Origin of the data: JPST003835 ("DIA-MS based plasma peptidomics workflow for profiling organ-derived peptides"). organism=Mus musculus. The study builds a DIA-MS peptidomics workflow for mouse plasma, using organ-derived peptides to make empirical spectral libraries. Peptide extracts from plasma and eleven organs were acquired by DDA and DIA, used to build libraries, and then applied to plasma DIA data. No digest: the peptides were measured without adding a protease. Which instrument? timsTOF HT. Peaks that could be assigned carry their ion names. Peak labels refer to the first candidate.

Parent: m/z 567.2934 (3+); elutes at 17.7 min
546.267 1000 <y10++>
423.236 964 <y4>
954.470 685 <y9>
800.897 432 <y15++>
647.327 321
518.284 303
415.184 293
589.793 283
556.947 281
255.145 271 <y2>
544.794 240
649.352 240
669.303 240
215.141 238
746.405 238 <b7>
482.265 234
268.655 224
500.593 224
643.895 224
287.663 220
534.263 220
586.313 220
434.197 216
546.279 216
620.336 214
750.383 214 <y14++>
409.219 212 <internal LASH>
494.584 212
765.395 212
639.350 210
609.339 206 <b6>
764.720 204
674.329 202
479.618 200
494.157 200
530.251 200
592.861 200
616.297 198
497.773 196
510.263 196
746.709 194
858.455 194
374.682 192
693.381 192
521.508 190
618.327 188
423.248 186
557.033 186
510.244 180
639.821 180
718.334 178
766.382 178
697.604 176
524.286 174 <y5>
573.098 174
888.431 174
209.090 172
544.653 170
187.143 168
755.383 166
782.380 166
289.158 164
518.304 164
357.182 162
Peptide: VTLASHHPADFTPAVH (prob. 0.90)
Modifications: none | Chemical formula: C77H114N22O22 | Share of listed intensity explained: 28% | Bonds covered: 7 of 15 | Precursor neutral mass: 1698.858 Da